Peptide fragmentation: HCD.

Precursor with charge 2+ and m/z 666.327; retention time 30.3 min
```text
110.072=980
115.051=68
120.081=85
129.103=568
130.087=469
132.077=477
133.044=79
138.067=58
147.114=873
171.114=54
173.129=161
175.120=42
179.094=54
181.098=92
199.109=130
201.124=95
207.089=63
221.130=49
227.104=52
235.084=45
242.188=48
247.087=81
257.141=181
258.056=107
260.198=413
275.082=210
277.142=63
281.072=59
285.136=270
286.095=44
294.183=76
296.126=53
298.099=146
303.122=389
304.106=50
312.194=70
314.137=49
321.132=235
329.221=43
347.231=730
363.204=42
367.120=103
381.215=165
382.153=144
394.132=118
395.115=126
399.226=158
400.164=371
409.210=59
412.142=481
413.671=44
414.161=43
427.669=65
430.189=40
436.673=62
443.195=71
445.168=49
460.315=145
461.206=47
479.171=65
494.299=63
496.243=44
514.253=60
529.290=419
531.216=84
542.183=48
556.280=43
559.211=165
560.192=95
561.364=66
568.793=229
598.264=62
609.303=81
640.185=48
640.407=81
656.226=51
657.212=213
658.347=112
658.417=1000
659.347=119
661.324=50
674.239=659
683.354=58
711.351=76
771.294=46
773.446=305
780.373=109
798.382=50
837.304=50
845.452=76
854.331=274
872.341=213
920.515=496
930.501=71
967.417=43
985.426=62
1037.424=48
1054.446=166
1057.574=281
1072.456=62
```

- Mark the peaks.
  147.114 [y1 +K], 260.198 [y2 +L], 347.231 [y3 +S], 460.315 [y4 +I], 561.364 [y5 +T], 658.417 [y6 +P], 773.446 [y7 +D], 920.515 [y8 +F], 1057.574 [y9 +H], 529.290 [y9^2+], 609.303 [y10^2+ +C[+57.0215]], 275.082 [b2 +NC[+57.0215]], 412.142 [b3 +H], 559.211 [b4 +F], 674.239 [b5 +D], 771.294 [b6 +P], 872.341 [b7 +T], 436.673 [b7^2+], 985.426 [b8 +I], 1072.456 [b9 +S], 129.103 [y1-H2O], 130.087 [y1-NH3], 242.188 [y2-H2O], 329.221 [y3-H2O], 640.407 [y6-H2O], 258.056 [b2-NH3], 394.132 [b3-H2O], 395.115 [b3-NH3], 542.183 [b4-NH3], 656.226 [b5-H2O], 657.212 [b5-NH3], 854.331 [b7-H2O], 427.669 [b7-H2O^2+], 967.417 [b8-H2O], 1054.446 [b9-H2O], 247.087 [a2], 531.216 [a4], 171.114 [PT-CO internal], 173.129 [IS-CO internal], 181.098 [PT-H2O internal], 199.109 [PT internal], 201.124 [IS internal], 257.141 [HF-CO internal], 285.136 [HF internal], 294.183 [PTI-H2O internal], 296.126 [DPT-H2O internal], 298.099 [C[+57.0215]H internal], 312.194 [PTI internal], 314.137 [DPT internal], 399.226 [PTIS internal], 400.164 [HFD internal], 445.168 [C[+57.0215]HF internal], 461.206 [FDPT internal], 560.192 [C[+57.0215]HFD internal], 110.072 [Imm-H], 120.081 [Imm-F], 133.044 [Imm-C(cam)]

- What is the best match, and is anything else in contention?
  {"NC[+57.0215]HFDPTISLK": "very strong, 99%"}

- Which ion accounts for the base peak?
  The ion y6 gives the peak at m/z 658.417; it corresponds to the last 6 residues (PTISLK), charge 1+.

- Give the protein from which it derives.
  Betaine--homocysteine S-methyltransferase 1 (BHMT, Q93088), residues 216 to 226.

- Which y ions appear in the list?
  y1, y2, y3, y4, y5, y6, y7, y8, y9 and y10.